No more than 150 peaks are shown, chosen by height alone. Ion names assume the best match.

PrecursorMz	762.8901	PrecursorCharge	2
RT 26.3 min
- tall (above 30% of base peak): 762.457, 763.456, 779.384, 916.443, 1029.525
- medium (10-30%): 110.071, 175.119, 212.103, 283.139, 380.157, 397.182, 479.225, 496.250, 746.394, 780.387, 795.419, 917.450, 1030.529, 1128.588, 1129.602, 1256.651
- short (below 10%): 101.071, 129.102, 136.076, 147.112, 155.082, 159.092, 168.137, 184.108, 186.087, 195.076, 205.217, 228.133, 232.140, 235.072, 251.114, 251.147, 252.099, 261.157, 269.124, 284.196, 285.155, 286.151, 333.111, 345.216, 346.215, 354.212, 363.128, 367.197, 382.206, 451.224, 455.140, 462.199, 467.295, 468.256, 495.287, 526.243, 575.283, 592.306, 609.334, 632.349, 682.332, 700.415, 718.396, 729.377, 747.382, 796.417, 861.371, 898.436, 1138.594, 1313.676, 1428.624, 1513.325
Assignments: y1 +R = 175.119; y2 +G = 232.140; y4 +MY = 526.243; y6 +GV = 682.332; y7 +P = 779.384; y8 +H = 916.443; y9 +I = 1029.525; y10 +V = 1128.588; y11 +Q = 1256.651; y12 +G = 1313.676; b2 +NP = 212.103; b3 +G = 269.124; b4 +Q = 397.182; b5 +V = 496.250; b6 +I = 609.334; b7 +H = 746.394; b2-NH3 = 195.076; b3-H2O = 251.114; b3-NH3 = 252.099; b4-NH3 = 380.157; b5-NH3 = 479.225; b6-NH3 = 592.306; a2 = 184.108; a5 = 468.256; a7 = 718.396; internal PG = 155.082; internal GQ = 186.087; internal QV = 228.133; internal IH = 251.147; internal PGQ = 283.139; internal GQV = 285.155; internal PGQV = 382.206; internal PGQVI = 495.287; internal PGQVIH = 632.349; imm(Q) = 101.071; imm(H) = 110.071; imm(Y) = 136.076; y7 iso1 = 780.387; y8 iso1 = 917.450; y9 iso1 = 1030.529
Suggested sequence: NPGQVIHPGVMYGR, 99%
Mods: none; Molecular formula: C67H105N21O18S; Precursor mass error: -0.7 ppm; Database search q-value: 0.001; Protein: Opine dehydrogenase domain-containing protein (PCOR1329_LOCUS15745, A0ABN9QYK9); Residues: 92-105; Measured neutral mass: 1523.766 Da; Stretches of unproven order: N1-P2, G9-V10, M11-Y12

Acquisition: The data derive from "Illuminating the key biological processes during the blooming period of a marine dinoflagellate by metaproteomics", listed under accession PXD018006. Species sampled: Prorocentrum donghaiense. Experimental condition: material: cells (field phytoplankton); setting: coastal sea, dinoflagellate bloom area; extract: tryptic peptides, high-pH reversed-phase fraction. Protein digestion was performed with trypsin. MS instrument: Q Exactive HF | fragmentation: HCD.